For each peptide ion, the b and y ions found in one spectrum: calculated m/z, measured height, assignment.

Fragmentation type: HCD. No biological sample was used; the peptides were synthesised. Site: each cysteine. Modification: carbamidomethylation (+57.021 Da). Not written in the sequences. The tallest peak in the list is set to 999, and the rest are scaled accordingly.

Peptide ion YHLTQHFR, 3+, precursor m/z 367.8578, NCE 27
175.119=272 "y1"
230.127=386 "y3²⁺"
294.156=68 "y4²⁺"
301.130=999 "b2"
322.187=999 "y2"
344.680=500 "y5²⁺"
401.222=681 "y6²⁺"
414.214=182 "b3"
459.246=840 "y3"
469.751=613 "y7²⁺"
515.261=114 "b4"
587.305=363 "y4"
643.320=45 "b5"
688.353=590 "y5"
801.437=182 "y6"

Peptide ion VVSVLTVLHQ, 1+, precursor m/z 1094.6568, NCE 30
147.076=80 "y1"
199.144=80 "b2"
284.135=999 "y2"
286.176=120 "b3"
385.245=110 "b4"
397.219=609 "y3"
496.288=220 "y4"
498.329=110 "b5"
597.336=260 "y5"
599.376=270 "b6"
698.445=150 "b7"
710.420=140 "y6"
809.488=50 "y7"
811.529=110 "b8"
896.520=70 "y8"
948.588=240 "b9"

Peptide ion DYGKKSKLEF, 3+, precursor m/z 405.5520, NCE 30
166.086=819 "y1"
279.098=90 "b2"
295.129=30 "y2"
376.221=40 "y6²⁺"
440.269=60 "y7²⁺"
460.764=80 "b8²⁺"
468.779=999 "y8²⁺"
525.285=140 "b9²⁺"
536.308=70 "y4"
550.311=350 "y9²⁺"
623.340=170 "y5"
679.341=20 "b6"
751.435=280 "y6"

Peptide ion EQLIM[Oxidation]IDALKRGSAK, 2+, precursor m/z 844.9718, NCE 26
147.113=120 "y1"
258.108=649 "b2"
362.203=230 "y4"
371.193=919 "b3"
484.277=260 "b4"
518.305=270 "y5"
603.337=200 "y11²⁺"
646.399=370 "y6"
659.879=390 "y12²⁺"
716.421=829 "y13²⁺"
771.919=659 "b14²⁺"
780.451=430 "y14²⁺"
830.521=829 "y8"
945.548=569 "y9"
1058.632=340 "y10"
1205.667=999 "y11"

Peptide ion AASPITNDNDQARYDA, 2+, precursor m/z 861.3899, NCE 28
143.081=50 "b2"
230.114=60 "b3"
327.166=40 "b4"
368.145=20 "y3"
440.250=70 "b5"
524.246=80 "y4"
595.283=70 "y5"
641.768=40 "y11²⁺"
655.341=20 "b7"
677.821=10 "b13²⁺"
698.310=10 "y12²⁺"
723.342=100 "y6"
746.837=999 "y13²⁺"
790.353=330 "y14²⁺"
816.866=20 "b15²⁺"
838.369=70 "y7"
952.412=130 "y8"
1067.439=170 "y9"
1181.482=200 "y10"
1282.529=360 "y11"
1354.635=10 "b13"
1395.614=40 "y12"
1492.666=70 "y13"

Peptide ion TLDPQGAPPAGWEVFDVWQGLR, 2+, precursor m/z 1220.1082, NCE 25
175.119=30 "y1"
330.166=10 "b3"
345.224=50 "y3"
473.283=30 "y4"
555.277=30 "b5"
612.299=40 "b6"
659.362=90 "y5"
683.336=739 "b7"
758.431=50 "y6"
780.389=30 "b8"
873.458=40 "y7"
878.944=999 "y15²⁺"
914.462=30 "y16²⁺"
942.973=20 "y17²⁺"
948.479=40 "b10"
1005.500=20 "b11"
1020.526=60 "y8"
1055.529=430 "y19²⁺"
1113.042=60 "y20²⁺"
1119.595=40 "y9"
1191.579=20 "b12"
1248.637=40 "y10"
1419.690=20 "b14"
1434.716=20 "y11"
1491.738=60 "y12"
1562.775=20 "y13"
1659.828=50 "y14"
1756.881=569 "y15"
1827.918=20 "y16"
1884.939=30 "y17"

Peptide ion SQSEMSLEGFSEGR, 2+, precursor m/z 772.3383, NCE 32
175.119=130 "y1"
216.098=909 "b2"
232.140=280 "y2"
303.130=210 "b3"
361.183=80 "y3"
432.173=140 "b4"
448.215=280 "y4"
563.213=40 "b5"
595.283=110 "y5"
650.245=20 "b6"
652.305=909 "y6"
763.329=90 "b7"
781.348=679 "y7"
894.432=440 "y8"
981.464=999 "y9"
1112.504=639 "y10"
1241.547=280 "y11"
1328.579=979 "y12"

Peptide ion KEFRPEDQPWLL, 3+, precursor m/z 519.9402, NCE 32
132.102=529 "y1"
245.186=280 "y2"
451.722=90 "b7²⁺"
515.751=999 "b8²⁺"
561.314=60 "b4"
564.278=759 "b9²⁺"
657.317=589 "b10²⁺"
713.859=230 "b11²⁺"
787.410=30 "b6"
902.437=250 "b7"
1030.495=420 "b8"
1313.627=30 "b10"

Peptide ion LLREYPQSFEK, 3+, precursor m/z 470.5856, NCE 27
147.113=125 "y1"
227.175=42 "b2"
255.632=28 "y4²⁺"
256.663=28 "b4²⁺"
276.155=125 "y2"
338.195=139 "b5²⁺"
368.187=666 "y6²⁺"
383.277=28 "b3"
386.721=250 "b6²⁺"
423.224=139 "y3"
450.751=83 "b7²⁺"
510.256=763 "y4"
512.319=194 "b4"
592.291=305 "y9²⁺"
638.314=264 "y5"
648.833=472 "y10²⁺"
675.382=999 "b5"
735.367=375 "y6"
900.494=28 "b7"

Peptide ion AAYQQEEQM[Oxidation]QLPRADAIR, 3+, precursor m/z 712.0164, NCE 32
143.081=149 "b2"
175.119=513 "y1"
288.203=27 "y2"
306.145=216 "b3"
359.240=661 "y3"
399.733=486 "y7²⁺"
434.203=122 "b4"
456.275=203 "y8²⁺"
474.267=40 "y4"
520.304=189 "y9²⁺"
545.304=54 "y5"
562.262=54 "b5"
593.822=257 "y10²⁺"
657.851=432 "y11²⁺"
722.372=675 "y12²⁺"
786.894=932 "y13²⁺"
798.458=54 "y7"
850.923=999 "y14²⁺"
914.952=257 "y15²⁺"
996.484=122 "y16²⁺"

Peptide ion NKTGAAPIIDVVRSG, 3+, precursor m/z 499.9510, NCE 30
163.071=10 "y2"
243.145=40 "b2"
272.148=40 "b6²⁺"
319.172=70 "y3"
320.674=340 "b7²⁺"
344.193=10 "b3"
373.214=20 "y7²⁺"
377.216=20 "b8²⁺"
401.214=20 "b4"
418.241=320 "y4"
472.251=50 "b5"
478.282=80 "y9²⁺"
491.272=30 "b10²⁺"
517.309=380 "y5"
543.289=739 "b6"
577.830=10 "y12²⁺"
632.336=999 "y6"
640.341=50 "b7"
745.420=619 "y7"
753.425=430 "b8"
858.504=90 "y8"
866.509=10 "b9"
955.557=30 "y9"
981.536=40 "b10"

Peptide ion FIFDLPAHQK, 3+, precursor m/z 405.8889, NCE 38
147.113=110 "y1"
261.160=170 "b2"
275.171=240 "y2"
290.664=220 "y5²⁺"
347.206=10 "y6²⁺"
412.230=639 "y3"
483.267=280 "y4"
535.277=10 "b9²⁺"
580.320=999 "y5"
693.404=180 "y6"
808.431=120 "y7"
955.500=30 "y8"

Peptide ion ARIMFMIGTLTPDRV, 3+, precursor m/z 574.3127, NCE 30
118.086=90 "y1"
243.637=150 "y4²⁺"
274.187=110 "y2"
294.161=70 "y5²⁺"
375.693=80 "b6²⁺"
432.235=70 "b7²⁺"
472.270=70 "b4"
486.267=999 "y4"
587.315=899 "y5"
618.336=80 "b11²⁺"
619.338=410 "b5"
700.399=260 "y6"
750.379=969 "b6"
801.446=160 "y7"
858.468=410 "y8"
863.463=330 "b7"
920.484=210 "b8"
1021.532=220 "b9"